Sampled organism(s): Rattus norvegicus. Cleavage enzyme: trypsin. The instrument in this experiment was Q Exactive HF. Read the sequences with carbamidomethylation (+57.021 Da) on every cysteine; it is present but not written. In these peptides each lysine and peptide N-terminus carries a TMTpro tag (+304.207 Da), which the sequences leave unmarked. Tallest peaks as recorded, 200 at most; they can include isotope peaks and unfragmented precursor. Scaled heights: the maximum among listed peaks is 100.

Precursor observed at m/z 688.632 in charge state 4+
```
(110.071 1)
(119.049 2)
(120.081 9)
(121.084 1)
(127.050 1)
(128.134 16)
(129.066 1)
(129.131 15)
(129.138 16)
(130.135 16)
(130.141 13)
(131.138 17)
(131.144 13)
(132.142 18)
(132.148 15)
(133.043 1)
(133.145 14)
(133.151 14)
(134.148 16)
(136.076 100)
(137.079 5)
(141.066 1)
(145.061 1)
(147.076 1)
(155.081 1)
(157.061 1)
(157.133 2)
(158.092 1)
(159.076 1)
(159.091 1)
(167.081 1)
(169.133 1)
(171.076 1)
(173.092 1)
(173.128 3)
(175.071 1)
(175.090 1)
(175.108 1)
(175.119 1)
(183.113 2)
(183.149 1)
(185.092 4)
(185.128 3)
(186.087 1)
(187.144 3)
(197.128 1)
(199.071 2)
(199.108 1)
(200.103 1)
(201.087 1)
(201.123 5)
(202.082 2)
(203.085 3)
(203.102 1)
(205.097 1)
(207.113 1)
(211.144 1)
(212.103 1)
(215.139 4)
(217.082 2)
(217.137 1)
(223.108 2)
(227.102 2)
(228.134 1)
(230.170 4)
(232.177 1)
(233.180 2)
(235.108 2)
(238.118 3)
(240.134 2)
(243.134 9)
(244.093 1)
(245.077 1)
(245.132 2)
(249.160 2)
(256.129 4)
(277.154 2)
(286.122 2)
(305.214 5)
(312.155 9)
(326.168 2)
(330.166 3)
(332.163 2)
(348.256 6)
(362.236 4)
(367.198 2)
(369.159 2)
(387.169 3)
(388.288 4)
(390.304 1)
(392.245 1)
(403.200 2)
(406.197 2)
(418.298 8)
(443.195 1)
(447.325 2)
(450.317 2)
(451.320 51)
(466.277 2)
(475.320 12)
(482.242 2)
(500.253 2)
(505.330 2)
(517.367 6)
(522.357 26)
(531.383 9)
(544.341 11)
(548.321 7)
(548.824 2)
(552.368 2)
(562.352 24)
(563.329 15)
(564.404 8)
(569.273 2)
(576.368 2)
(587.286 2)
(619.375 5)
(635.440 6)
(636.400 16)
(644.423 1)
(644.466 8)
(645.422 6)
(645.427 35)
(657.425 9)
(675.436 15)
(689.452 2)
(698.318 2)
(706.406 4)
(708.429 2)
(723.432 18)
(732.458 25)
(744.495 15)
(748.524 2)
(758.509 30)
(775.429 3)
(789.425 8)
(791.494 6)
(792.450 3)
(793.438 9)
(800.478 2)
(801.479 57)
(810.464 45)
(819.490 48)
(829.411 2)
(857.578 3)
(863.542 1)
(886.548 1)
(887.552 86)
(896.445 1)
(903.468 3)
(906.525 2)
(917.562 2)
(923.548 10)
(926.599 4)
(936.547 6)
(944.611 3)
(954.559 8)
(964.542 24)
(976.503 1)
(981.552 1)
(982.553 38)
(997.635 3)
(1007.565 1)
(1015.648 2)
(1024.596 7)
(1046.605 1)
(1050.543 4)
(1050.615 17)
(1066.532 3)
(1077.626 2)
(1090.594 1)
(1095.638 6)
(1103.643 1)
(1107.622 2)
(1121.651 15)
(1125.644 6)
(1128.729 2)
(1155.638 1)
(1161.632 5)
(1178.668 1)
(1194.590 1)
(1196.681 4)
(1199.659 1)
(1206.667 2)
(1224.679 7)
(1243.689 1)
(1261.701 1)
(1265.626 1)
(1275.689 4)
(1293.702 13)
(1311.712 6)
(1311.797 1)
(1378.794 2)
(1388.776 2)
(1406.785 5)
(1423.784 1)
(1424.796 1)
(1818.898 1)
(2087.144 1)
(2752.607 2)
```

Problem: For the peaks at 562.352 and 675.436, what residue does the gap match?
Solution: The spacing of 113.084 matches leucine or isoleucine (L/I), whose residue mass is 113.084.

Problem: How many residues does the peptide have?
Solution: 21 amino acid residues.

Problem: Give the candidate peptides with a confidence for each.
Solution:
1. GISLGSYLESLMATTISSNAK 0.99

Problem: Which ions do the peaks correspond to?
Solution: 127.050 int GS-H2O, 128.134 tag reporter, 129.131 tag reporter, 129.138 tag reporter, 130.135 tag reporter, 130.141 tag reporter, 131.138 tag reporter, 131.144 tag reporter, 132.142 tag reporter, 132.148 tag reporter, 133.145 tag reporter, 133.151 tag reporter, 134.148 tag reporter, 136.076 Imm-Y, 137.079 Imm-Y iso1, 145.061 int GS, 147.076 int SS-CO, 155.081 int AT-H2O, 157.061 int SS-H2O, 158.092 int NA-CO, 173.092 int AT, 173.128 int IS-CO, 175.071 int SS, 175.090 int MA-CO, 175.108 int TT-CO, 183.113 int IS-H2O, 185.092 int TT-H2O, 186.087 int NA, 187.144 int TI-CO, 197.128 int TI-H2O, 199.071 int ES-H2O, 201.123 int IS, 202.082 int SN, 203.085 int MA, 203.102 int TT, 215.139 int TI, 217.082 int ES, 217.137 int LM-CO, 243.134 int LE, 245.132 int LM, 249.160 int YL-CO, 277.154 int YL, 305.214 cleaved tag, 312.155 int LES-H2O, 330.166 int LES, 332.163 int SLM, 362.236 b1, 403.200 int SLMA, 406.197 int YLE, 447.325 a2, 451.320 y1, 475.320 b2, 505.330 y2-NH3, 522.357 y2, 544.341 b3-H2O, 562.352 b3, 563.329 y8++, 619.375 y3-NH3, 636.400 y3, 657.425 b4-H2O, 675.436 b4, 706.406 y4-NH3, 723.432 y4, 732.458 b5, 791.494 a6, 792.450 y5-H2O, 793.438 y5-NH3, 801.479 b6-H2O, 810.464 y5, 819.490 b6, 906.525 y6-NH3, 923.548 y6, 954.559 a7, 964.542 b7-H2O, 982.553 b7, 1007.565 y7-NH3, 1024.596 y7, 1077.626 b8-H2O, 1095.638 b8, 1125.644 y8, 1178.668 y9-H2O, 1196.681 y9, 1206.667 b9-H2O, 1224.679 b9, 1293.702 b10-H2O, 1311.712 b10, 1406.785 b11-H2O, 1423.784 y11-NH3, 1424.796 b11

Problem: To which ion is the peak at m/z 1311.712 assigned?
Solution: m/z 1311.712, ion b10, the first 10 residues (GISLGSYLES), charge 1+.